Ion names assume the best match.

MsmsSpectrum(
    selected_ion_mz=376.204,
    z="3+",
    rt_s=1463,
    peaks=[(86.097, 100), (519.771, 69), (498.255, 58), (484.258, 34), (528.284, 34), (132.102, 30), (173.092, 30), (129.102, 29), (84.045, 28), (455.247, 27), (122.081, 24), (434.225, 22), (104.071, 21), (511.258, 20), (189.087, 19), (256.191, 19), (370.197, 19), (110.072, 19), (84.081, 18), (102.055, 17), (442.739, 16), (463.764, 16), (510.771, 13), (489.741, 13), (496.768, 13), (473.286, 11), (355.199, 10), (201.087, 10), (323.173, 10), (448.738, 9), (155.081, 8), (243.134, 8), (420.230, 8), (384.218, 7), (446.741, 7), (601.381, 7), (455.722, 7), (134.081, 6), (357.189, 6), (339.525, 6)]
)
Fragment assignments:
132.102 → y1 +L
463.764 → y7^2
528.284 → y8^2 +E
201.087 → b2 +AE
357.189 → b3 +R
370.197 → b6^2 +PER
434.225 → b7^2 +Q
498.255 → b8^2 +Q
243.134 → y2-NH3
455.247 → y7-NH3^2
519.771 → y8-NH3^2
489.741 → b8-NH3^2
173.092 → a2
84.045 → immonium E-H2O
86.097 → immonium L/I
102.055 → immonium E
Match: AERPERQQL (99%)
Elemental formula: C46H79N17O16
Monoisotopic mass: 1125.5891 Da
Matched intensity: 59%
Species: Homo sapiens
Measured neutral mass: 1125.590 Da

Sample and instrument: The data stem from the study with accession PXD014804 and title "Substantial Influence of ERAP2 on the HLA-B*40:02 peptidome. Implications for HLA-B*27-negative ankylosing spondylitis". The sample comes from Homo sapiens. The spectra come from peptides that were not subjected to protease digestion. The peptide ions were fragmented by HCD; the mass spectrometer was Q Exactive.